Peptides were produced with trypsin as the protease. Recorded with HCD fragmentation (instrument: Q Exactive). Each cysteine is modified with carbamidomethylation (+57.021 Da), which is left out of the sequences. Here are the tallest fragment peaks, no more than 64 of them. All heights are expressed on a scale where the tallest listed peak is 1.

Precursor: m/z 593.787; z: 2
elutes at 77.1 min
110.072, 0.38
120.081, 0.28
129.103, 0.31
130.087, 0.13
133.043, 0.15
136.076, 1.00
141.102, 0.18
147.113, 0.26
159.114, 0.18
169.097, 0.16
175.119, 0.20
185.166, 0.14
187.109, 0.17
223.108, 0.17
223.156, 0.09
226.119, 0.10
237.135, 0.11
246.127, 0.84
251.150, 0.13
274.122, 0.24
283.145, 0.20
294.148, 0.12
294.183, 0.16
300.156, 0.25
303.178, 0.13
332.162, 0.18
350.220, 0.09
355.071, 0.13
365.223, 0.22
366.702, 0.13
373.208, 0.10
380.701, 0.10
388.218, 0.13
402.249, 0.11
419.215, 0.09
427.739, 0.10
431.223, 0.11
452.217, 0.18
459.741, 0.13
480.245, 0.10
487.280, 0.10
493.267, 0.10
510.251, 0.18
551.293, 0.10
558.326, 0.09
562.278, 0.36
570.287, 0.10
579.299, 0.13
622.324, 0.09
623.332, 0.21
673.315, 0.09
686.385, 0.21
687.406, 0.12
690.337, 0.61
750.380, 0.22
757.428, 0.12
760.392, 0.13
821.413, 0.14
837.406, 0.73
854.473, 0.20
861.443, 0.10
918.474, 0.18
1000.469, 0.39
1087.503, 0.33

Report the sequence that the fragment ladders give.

The precursor at m/z 593.787, charge 2+, has a neutral mass of 1185.559 Da.

From the C-terminus, the y series, with water plus one proton (19.018) as its origin:
y1 175.119: +156.101 = R
y2 303.178: +128.059 = Q
y3 402.249: +99.071 = V
y4 562.278: +160.029 = C(+57.02)
y5 690.337: +128.059 = Q
y6 837.406: +147.069 = F
y7 1000.469: +163.063 = Y
y8 1087.503: +87.034 = S
From the final y ion to the full peptide (MH+): 99.06 = V

The peptide in the match is VSYFQCVQR, at 1185.560 Da by calculation.

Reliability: 99%
Interpreted peaks:
y1 175.119
y2 303.178
y3 402.249
y4 562.278
y5 690.337
y6 837.406
y7 1000.469
y8 1087.503
b2 187.109
y5-17 673.315
b2-18 169.097
b3-18 332.162
a2 159.114
F immonium 120.081
C(cam) immonium 133.043
Y immonium 136.076
Apparently also in the isolation window: CIVHIHTPAGAAVSAM(+15.99)K, 3+, precursor 593.64. Ions: y1 147.113, b2 274.122, y2 294.148, y4 452.217, b4 510.251, y6 622.324, b5 623.332, y8 750.380, b6 760.392, b7 861.443, y10 918.474